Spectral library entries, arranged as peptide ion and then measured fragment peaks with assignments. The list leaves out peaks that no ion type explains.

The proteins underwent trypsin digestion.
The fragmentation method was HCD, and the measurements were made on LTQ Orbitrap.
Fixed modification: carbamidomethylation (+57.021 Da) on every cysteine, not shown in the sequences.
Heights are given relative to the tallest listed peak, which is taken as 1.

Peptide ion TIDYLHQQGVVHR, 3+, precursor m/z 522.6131
136.076 (0.58) immonium Y
175.119 (0.32) y1
187.144 (1.00) a2
215.140 (0.14) b2
480.760 (0.20) y8^2
567.338 (0.10) y5
676.348 (0.41) y11^2
695.404 (0.10) y6
823.453 (0.25) y7
960.504 (0.10) y8
Estimated probability: 99%

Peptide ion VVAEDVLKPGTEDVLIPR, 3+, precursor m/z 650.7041
171.150 (0.95) a2
175.120 (0.11) y1
199.144 (0.51) b2
242.186 (0.26) a3
270.178 (0.10) b3
272.167 (0.11) y2
316.115 (0.29) int(AED)
341.255 (0.15) int(VLK)
344.143 (0.12) int(EDV)
385.255 (0.09) y3
415.185 (0.21) int(VAED)
548.807 (0.14) y10^2
597.413 (0.15) y5
841.474 (0.09) y7
876.483 (0.37) y16^2
1096.601 (1.00) y10
1224.699 (0.11) y11
Estimated probability: 99%

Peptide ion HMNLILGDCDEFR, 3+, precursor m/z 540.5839
120.081 (1.00) immonium F
158.093 (0.11) y1-NH3
175.120 (0.29) y1
322.188 (0.11) y2
383.153 (0.11) b3
496.236 (0.32) b4
566.256 (0.09) y4
609.325 (0.12) b5
726.288 (0.15) y5
779.426 (0.23) b7
898.337 (0.25) y7
1011.431 (0.11) y8
Estimated probability: 99%

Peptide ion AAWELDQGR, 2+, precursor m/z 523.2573
143.082 (0.14) b2
158.093 (0.07) y1-NH3
159.092 (1.00) immonium W
175.119 (0.31) y1
232.140 (0.08) y2
329.162 (0.08) b3
360.199 (0.30) y3
443.706 (0.12) y7-NH3^2
458.204 (0.07) b4
475.226 (0.26) y4
588.311 (0.61) y5
699.343 (0.13) y6-H2O
717.353 (0.69) y6
903.433 (0.30) y7
Estimated probability: 99%